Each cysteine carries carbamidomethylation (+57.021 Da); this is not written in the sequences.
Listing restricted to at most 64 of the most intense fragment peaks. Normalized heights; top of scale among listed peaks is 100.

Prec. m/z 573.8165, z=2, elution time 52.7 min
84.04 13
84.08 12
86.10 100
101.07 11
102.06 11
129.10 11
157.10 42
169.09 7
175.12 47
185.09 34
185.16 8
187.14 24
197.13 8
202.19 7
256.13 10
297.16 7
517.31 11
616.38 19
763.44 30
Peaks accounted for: 175.12 = y1, 517.31 = y4, 616.38 = y5, 763.44 = y6, 185.09 = b2, 256.13 = b3, 157.10 = a2, 169.09 = internal PA, 297.16 = internal PAQ, 84.04 = immonium Q-NH3, 86.10 = immonium L/I, 101.07 = immonium Q
Candidate peptides:
* SPAQFVTLQR - 99%
Modifications: none
Formula: C51H83N15O15
Monoisotopic mass: 1145.6193 Da
Error: -0.7 ppm
Bond coverage: 6 of 9
Observed mass: 1145.618 Da
Order not fixed by the main ion series: S1-P2, T7-Q9

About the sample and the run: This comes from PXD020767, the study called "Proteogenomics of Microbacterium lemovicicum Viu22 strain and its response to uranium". Sample species: Microbacterium sp. LEw-1055. The sample: strain: Viu22. Protease used: trypsin. Source instrument: Q Exactive HF.